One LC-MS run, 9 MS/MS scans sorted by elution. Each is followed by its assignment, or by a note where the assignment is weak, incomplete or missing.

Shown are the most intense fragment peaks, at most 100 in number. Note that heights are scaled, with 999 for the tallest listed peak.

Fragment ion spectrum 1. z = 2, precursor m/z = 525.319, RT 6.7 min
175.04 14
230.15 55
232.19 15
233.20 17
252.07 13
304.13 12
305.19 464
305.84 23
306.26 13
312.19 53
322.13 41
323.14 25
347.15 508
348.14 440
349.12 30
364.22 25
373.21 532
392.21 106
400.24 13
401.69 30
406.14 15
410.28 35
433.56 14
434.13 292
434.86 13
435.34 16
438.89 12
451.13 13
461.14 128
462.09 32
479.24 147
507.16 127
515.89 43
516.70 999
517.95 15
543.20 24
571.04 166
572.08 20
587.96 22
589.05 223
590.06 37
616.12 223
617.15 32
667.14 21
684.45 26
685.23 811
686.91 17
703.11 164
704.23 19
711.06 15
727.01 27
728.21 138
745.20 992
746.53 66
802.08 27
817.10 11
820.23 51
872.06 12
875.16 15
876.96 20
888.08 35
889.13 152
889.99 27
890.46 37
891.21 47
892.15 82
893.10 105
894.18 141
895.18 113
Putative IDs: no confident match

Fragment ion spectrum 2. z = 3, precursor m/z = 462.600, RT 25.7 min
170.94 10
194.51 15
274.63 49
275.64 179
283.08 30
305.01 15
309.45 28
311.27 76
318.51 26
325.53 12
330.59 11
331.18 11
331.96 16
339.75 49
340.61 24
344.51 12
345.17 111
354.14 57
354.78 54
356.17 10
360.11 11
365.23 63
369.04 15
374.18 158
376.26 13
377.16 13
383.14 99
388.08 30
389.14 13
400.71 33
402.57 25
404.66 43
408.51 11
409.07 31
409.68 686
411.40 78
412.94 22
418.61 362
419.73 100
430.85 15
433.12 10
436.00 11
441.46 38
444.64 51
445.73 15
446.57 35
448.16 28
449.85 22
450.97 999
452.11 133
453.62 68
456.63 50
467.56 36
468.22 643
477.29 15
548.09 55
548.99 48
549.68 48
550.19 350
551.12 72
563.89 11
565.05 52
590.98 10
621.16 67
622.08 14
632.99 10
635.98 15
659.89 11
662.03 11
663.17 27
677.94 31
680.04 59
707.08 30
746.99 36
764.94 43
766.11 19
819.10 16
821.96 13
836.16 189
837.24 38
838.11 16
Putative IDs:
- (tmtpro)-GDNSSAVK(tmtpro), probability 85%
Ion assignments: 450.97 -> y1, 550.19 -> y2, 275.64 -> y2++, 621.16 -> y3, 383.14 -> b5++, 836.16 -> b6, 418.61 -> b6++, 468.22 -> b7++, 374.18 -> b5-H2O++, 409.68 -> b6-H2O++, 452.11 -> y1 iso1, 551.12 -> y2 iso1, 622.08 -> y3 iso1, 837.24 -> b6 iso1

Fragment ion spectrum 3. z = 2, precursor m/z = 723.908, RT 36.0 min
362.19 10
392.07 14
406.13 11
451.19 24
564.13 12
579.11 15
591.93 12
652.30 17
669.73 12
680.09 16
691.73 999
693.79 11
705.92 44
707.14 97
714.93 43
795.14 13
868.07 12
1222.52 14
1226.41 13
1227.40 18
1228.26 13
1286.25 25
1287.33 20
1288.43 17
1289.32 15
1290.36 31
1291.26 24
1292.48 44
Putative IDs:
- (tmtpro)-SIM(ox)SEQK(tmtpro), probability 35%
Ion assignments: 451.19 -> y1, 714.93 -> prec-H2O++

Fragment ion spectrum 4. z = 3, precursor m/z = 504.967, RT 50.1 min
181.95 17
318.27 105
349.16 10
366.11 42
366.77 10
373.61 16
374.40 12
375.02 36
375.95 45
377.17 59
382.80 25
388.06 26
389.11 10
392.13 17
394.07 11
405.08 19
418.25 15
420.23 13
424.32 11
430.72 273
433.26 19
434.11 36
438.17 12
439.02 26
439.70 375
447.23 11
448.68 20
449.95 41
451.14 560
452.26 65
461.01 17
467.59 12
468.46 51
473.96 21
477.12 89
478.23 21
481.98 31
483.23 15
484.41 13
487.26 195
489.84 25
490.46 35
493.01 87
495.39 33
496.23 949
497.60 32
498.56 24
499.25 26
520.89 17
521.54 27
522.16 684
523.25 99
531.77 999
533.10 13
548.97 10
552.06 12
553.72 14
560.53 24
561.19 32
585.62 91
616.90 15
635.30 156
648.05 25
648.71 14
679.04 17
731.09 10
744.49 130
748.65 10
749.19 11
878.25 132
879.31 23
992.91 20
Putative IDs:
- (tmtpro)-GGTQTEIAK(tmtpro), probability 90%
Ion assignments: 451.14 -> y1, 522.16 -> y2, 635.30 -> y3, 318.27 -> y3++, 382.80 -> y4++, 648.05 -> b4, 375.02 -> b5++, 878.25 -> b6, 439.70 -> b6++, 496.23 -> b7++, 531.77 -> b8++, 434.11 -> y1-NH3, 366.11 -> b5-H2O++, 430.72 -> b6-H2O++, 487.26 -> b7-H2O++, 452.26 -> y1 iso1, 523.25 -> y2 iso1, 879.31 -> b6 iso1

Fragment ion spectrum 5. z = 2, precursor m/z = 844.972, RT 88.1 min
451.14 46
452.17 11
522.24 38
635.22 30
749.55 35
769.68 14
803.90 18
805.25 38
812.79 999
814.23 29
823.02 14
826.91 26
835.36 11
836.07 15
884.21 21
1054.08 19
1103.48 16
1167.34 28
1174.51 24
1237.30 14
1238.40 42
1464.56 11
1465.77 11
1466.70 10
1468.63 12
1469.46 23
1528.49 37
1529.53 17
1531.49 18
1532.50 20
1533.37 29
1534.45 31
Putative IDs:
- (tmtpro)-M(ox)ESSEGLLAK(tmtpro), probability 90%
Ion assignments: 451.14 -> y1, 522.24 -> y2, 635.22 -> y3, 805.25 -> y5, 884.21 -> b5, 1167.34 -> b8, 1238.40 -> b9

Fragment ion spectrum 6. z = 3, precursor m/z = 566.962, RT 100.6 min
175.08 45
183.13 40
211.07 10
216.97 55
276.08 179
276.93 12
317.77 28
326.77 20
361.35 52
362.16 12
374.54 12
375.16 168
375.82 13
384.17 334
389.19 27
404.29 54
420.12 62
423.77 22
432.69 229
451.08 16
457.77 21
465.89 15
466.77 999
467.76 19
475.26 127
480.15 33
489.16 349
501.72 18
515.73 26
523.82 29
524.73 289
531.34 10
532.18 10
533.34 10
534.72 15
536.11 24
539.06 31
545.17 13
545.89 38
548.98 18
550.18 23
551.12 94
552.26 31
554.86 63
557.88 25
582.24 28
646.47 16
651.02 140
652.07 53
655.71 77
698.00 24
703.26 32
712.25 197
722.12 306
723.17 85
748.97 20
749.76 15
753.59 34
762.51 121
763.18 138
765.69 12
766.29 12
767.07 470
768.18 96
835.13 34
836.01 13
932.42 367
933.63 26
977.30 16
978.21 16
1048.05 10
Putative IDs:
- (tmtpro)-VM(ox)TDPIADM(ox)LTR, probability 99%
Ion assignments: 175.08 -> y1, 276.08 -> y2, 389.19 -> y3, 536.11 -> y4, 651.02 -> y5, 722.12 -> y6, 835.13 -> y7, 932.42 -> y8, 466.77 -> y8++, 404.29 -> b1, 551.12 -> b2, 767.07 -> b4, 384.17 -> b4++, 432.69 -> b5++, 489.16 -> b6++, 524.73 -> b7++, 582.24 -> b8++, 655.71 -> b9++, 712.25 -> b10++, 763.18 -> b11++, 480.15 -> b6-H2O++, 703.26 -> b10-H2O++, 552.26 -> b2 iso1, 723.17 -> y6 iso1, 768.18 -> b4 iso1, 836.01 -> y7 iso1

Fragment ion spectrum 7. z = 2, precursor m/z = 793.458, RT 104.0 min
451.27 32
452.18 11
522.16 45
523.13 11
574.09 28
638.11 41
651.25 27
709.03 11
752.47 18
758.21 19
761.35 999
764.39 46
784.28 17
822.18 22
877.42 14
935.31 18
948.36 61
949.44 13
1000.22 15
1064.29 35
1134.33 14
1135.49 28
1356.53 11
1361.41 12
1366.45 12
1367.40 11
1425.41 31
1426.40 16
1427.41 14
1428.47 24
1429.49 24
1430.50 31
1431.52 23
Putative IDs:
- (tmtpro)-M(ox)ADAILEAK(tmtpro), probability 99%
Ion assignments: 451.27 -> y1, 522.16 -> y2, 651.25 -> y3, 764.39 -> y4, 948.36 -> y6, 638.11 -> b3, 822.18 -> b5, 935.31 -> b6, 1064.29 -> b7, 1135.49 -> b8, 949.44 -> y6 iso1

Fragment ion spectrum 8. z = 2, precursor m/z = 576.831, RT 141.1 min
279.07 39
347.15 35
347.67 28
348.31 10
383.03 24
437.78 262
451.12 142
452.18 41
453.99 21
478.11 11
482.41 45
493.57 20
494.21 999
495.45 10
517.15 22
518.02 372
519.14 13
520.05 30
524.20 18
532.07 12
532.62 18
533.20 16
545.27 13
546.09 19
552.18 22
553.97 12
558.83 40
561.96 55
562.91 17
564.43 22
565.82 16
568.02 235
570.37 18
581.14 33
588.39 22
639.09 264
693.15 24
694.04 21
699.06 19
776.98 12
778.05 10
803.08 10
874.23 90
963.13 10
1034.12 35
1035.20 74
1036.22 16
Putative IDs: no reliable match

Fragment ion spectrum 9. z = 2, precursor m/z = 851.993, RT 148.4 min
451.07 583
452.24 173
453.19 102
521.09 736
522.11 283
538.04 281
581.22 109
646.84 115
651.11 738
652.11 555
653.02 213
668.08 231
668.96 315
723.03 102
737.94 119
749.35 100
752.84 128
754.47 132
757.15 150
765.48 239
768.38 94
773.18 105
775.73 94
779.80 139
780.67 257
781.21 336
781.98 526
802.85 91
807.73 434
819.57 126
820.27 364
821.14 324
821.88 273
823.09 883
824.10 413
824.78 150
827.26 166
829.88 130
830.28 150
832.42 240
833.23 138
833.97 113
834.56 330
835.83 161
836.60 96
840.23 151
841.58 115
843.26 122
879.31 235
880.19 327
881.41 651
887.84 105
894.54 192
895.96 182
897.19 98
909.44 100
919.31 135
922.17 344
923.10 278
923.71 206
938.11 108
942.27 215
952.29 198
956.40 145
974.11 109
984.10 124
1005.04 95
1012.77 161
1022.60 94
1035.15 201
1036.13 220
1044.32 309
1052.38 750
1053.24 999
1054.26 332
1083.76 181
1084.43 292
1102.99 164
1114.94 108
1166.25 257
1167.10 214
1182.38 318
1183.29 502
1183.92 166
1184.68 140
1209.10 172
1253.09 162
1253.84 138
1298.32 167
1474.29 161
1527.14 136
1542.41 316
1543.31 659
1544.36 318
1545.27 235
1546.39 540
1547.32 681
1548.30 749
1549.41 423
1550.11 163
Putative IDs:
- (tmtpro)-TDFIVGDLSK(tmtpro), probability 40%
Ion assignments: 451.07 -> y1, 538.04 -> y2, 651.11 -> y3, 823.09 -> y5, 922.17 -> y6, 1035.15 -> y7, 1182.38 -> y8, 521.09 -> b2, 668.08 -> b3, 781.21 -> b4, 880.19 -> b5, 1052.38 -> b7, 919.31 -> b6-H2O, 452.24 -> y1 iso1, 522.11 -> b2 iso1, 824.10 -> y5 iso1

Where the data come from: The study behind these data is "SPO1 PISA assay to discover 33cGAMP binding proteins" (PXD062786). The sample derives from Bacillus phage SPO1. The study asks which proteins in Bacillus phage SPO1-infected cell lysate bind the bacterial immune signal 3′3′-cGAMP, as part of discovering the anti-CBASS protein Acb4. Lysates were incubated with buffer, 3′3′-cGAMP or 3′3′-cGG, heated across a temperature gradient, and the soluble proteins were compared by TMT-multiplexed proteome integral solubility alteration (PISA) proteomics. Digestion was done with trypsin. Instrument: Orbitrap Eclipse; fragmentation: CID. Expect fragment mass errors of up to 0.5 m/z.